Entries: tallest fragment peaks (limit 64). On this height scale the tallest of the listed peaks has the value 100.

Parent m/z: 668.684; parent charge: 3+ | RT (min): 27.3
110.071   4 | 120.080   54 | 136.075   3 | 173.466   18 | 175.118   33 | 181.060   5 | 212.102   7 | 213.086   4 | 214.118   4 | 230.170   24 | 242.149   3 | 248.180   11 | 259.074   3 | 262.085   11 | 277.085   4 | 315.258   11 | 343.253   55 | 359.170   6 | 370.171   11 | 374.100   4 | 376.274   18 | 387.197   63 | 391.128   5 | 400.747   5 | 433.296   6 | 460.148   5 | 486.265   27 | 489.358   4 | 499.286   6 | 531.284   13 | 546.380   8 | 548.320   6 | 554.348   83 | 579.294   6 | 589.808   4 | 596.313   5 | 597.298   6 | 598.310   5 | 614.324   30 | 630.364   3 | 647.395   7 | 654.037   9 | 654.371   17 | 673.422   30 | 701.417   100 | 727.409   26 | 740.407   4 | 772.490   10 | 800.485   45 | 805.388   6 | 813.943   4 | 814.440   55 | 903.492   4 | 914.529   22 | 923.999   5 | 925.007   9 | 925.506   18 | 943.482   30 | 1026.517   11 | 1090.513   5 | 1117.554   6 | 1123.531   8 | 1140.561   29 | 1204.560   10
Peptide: [TMT6plex]-IPNFVNM[Oxidation]ESLQVPDR (confidence 99%)
Mods: a TMT 6/10/11-plex tag on the N-terminus and oxidation on M7 | Elemental formula: C85[13C]4H143N22[15N]O27S | Calculated monoisotopic mass: 2003.0349 Da | Organism: Chaetomium thermophilum | Precursor neutral mass: 2003.030 Da | Order not shown by the fragments: P2-N3, P13-D14
Peak identities: {"imm F": 120.08, "y1": 175.12, "PN internal": 212.10, "PD internal": 213.09, "VN internal": 214.12, "tag ion": 230.17, "LQ internal": 242.15, "M[Oxidation]E-H2O internal": 259.07, "NM[Oxidation] internal": 262.09, "M[Oxidation]E internal": 277.09, "a1": 315.26, "b1": 343.25, "PNF internal": 359.17, "y3-NH3": 370.17, "y3": 387.20, "NM[Oxidation]E internal": 391.13, "y4": 486.27, "b3": 554.35, "y5-H2O": 596.31, "y5-NH3": 597.30, "y5": 614.32, "a4": 673.42, "b4": 701.42, "y6": 727.41, "a5": 772.49, "b5": 800.49, "y7": 814.44, "b6": 914.53, "y8": 943.48, "y9-CH4SO": 1026.52, "y9": 1090.51, "y10-CH4SO": 1140.56, "y10": 1204.56}

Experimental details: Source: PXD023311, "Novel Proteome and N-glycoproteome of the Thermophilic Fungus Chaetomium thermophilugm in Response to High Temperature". Taxon: Thermochaetoides thermophila. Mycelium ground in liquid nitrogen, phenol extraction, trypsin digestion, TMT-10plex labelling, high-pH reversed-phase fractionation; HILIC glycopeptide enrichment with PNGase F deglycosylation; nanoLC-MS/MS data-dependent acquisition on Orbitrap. Sample details: strain: CGMCC 3.17990; material: mycelium; medium: CCM medium; time: 3 days growth; temperature: 30, 50 and 55 °C mixed in one TMT set; fraction: 8. The protease here was trypsin. Note that the data were acquired on Q Exactive Plus with HCD fragmentation.